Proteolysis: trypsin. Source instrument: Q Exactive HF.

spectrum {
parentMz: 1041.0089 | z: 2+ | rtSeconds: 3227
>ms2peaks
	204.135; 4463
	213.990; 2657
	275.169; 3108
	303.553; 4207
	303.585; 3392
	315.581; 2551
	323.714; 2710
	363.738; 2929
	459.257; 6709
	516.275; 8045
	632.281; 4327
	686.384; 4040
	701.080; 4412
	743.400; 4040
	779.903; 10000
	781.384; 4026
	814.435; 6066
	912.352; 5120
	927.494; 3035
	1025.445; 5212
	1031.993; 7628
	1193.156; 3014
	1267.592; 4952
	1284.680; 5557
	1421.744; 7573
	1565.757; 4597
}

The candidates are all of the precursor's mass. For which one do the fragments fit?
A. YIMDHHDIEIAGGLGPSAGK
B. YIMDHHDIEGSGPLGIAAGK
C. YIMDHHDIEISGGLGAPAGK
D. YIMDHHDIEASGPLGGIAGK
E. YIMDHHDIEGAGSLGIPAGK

Result: A, YIMDHHDIEIAGGLGPSAGK. Totals of matched b and y ions: 14 for A, 7 for B, 9 for C, 7 for D and 7 for E.

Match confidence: 0.99
Peak assignments:
779.903 → y16++
516.275 → y6
1031.993 → precursor-H2O++
1421.744 → y15
459.257 → y5
814.435 → y10
1284.680 → y14
1025.445 → b8
912.352 → b7
1267.592 → b10
1565.757 → b14
204.135 → y2
686.384 → y8
743.400 → y9
275.169 → y3